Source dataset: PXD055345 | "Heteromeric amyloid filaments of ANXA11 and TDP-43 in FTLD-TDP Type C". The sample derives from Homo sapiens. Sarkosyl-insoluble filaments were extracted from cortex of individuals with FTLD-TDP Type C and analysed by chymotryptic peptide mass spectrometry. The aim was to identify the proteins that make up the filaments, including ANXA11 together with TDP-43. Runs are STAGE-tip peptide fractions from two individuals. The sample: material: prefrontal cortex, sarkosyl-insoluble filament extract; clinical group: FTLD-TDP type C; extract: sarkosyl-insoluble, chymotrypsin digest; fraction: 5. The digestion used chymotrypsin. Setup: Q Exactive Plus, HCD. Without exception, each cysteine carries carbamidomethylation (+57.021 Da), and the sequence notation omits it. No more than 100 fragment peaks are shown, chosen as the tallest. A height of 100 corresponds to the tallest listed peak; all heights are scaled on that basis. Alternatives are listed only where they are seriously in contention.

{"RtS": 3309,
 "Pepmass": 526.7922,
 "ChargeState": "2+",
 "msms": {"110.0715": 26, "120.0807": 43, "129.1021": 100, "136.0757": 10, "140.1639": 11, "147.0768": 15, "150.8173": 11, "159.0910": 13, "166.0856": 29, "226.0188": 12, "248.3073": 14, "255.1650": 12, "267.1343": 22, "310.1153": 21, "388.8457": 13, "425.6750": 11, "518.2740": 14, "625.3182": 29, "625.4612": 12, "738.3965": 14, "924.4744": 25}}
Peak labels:
y1: 166.09
y2: 267.13
y5: 625.32
y6: 738.40
y7: 924.47
precursor-NH3 2+: 518.27
imm(F): 120.08
imm(W): 159.09
Ranked matches:
1. KWLKTETF | confident
PTMs: none
Error: -0.4 ppm
Intensity explained: 41%
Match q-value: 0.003
Organism: Homo sapiens
Neutral mass: 1051.570 Da
Termini: one end was not made by the enzyme
Stretches of unproven order: K4-E6